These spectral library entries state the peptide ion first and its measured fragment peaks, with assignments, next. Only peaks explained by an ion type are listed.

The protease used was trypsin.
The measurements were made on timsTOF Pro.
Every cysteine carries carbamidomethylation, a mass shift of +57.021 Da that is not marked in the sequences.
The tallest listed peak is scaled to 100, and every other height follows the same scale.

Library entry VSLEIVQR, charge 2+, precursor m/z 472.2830
286.151;5.9% "y2-NH3"
303.182;5.0% "y2"
384.239;4.3% "y3-H2O"
385.220;12.9% "y3-NH3"
402.250;19.8% "y3"
429.239;6.0% "b4"
515.333;85.3% "y4"
626.362;7.7% "y5-H2O"
644.374;100.0% "y5"
739.454;4.0% "y6-H2O"
757.459;66.7% "y6"
826.480;12.3% "y7-H2O"
844.494;98.5% "y7"
Certainty: 99%

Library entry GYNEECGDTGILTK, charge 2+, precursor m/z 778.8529
244.095;14.5% "internal NE"
248.165;11.2% "y2"
278.113;4.2% "internal YN"
335.138;21.0% "b3"
361.247;40.9% "y3"
373.139;11.9% "internal NEE"
446.169;3.6% "b4-H2O"
447.154;10.6% "b4-NH3"
464.178;23.4% "b4"
474.331;3.8% "y4"
531.353;21.2% "y5"
565.226;5.8% "a5"
576.194;17.6% "b5-NH3"
593.221;28.0% "b5"
632.400;20.4% "y6"
659.801;10.6% "y12-H2O(2+)"
735.246;3.5% "b6-H2O"
736.226;6.7% "b6-NH3"
747.427;17.4% "y7"
753.251;14.6% "b6"
786.445;3.7% "y8-H2O"
804.449;85.4% "y8"
908.276;4.3% "b8-NH3"
925.300;3.4% "b8"
946.463;7.3% "y9-H2O"
964.478;100.0% "y9"
1026.358;3.7% "b9"
1075.515;3.7% "y10-H2O"
1083.369;4.5% "b10"
1093.524;68.6% "y10"
1179.442;3.2% "b11-NH3"
1196.461;12.8% "b11"
1222.564;27.6% "y11"
1336.611;69.1% "y12"
1482.649;8.3% "y13-NH3"
1499.663;8.1% "y13"
1556.701;95.8% "parent"
Certainty: 99%

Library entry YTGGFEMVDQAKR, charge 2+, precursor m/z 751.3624
265.122;1.4% "b2"
303.213;1.5% "y2"
363.165;1.8% "internal TGGF"
379.161;2.6% "b4"
498.232;2.1% "a5"
502.311;5.8% "y4"
508.219;1.7% "b5-H2O"
526.227;2.8% "b5"
590.792;2.0% "y10(2+)"
610.301;1.0% "y11-H2O(2+)"
617.336;4.6% "y5"
716.407;7.4% "y6"
847.448;9.6% "y7"
976.492;8.4% "y8"
1123.559;2.6% "y9"
1180.587;1.1% "y10"
1237.606;19.7% "y11"
1338.661;7.7% "y12"
1501.719;100.0% "parent"
Certainty: 99%

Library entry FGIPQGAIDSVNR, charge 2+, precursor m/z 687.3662
354.179;4.1% "internal PQGA"
388.236;1.3% "y3"
475.262;5.6% "y4"
480.249;1.4% "y9(2+)"
520.261;7.4% "y10-NH3(2+)"
582.288;2.2% "internal PQGAID"
585.322;2.0% "y11(2+)"
590.287;6.4% "y5"
600.313;1.1% "b6"
703.376;7.2% "y6"
774.416;5.4% "y7"
831.434;19.6% "y8"
941.483;2.8% "y9-H2O"
942.465;2.6% "y9-NH3"
959.497;5.7% "y9"
1039.511;1.1% "y10-NH3"
1056.546;100.0% "y10"
1373.720;4.9% "parent"
Certainty: 99%

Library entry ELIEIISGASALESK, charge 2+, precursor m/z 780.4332
215.142;4.9% "a2"
243.136;20.7% "b2"
338.209;12.0% "b3-H2O"
356.218;32.0% "b3"
363.183;3.2% "y3"
457.266;7.7% "a4"
467.252;27.3% "b4-H2O"
469.300;13.1% "internal LIEI"
476.274;10.5% "y4"
485.260;51.5% "b4"
570.350;14.1% "a5"
580.333;14.7% "b5-H2O"
598.345;70.2% "b5"
634.341;23.3% "y6"
687.376;1.9% "y7-H2O"
693.417;11.9% "b6-H2O"
705.382;10.2% "y7"
711.429;28.7% "b6"
762.401;47.1% "y8"
798.467;12.4% "b7"
831.413;1.9% "y9-H2O"
849.434;100.0% "y9"
926.525;8.5% "b9"
944.505;2.0% "y10-H2O"
962.520;79.2% "y10"
1075.604;18.8% "y11"
1204.645;28.6% "y12"
1317.727;11.4% "y13"
1559.860;20.5% "parent"
Certainty: 99%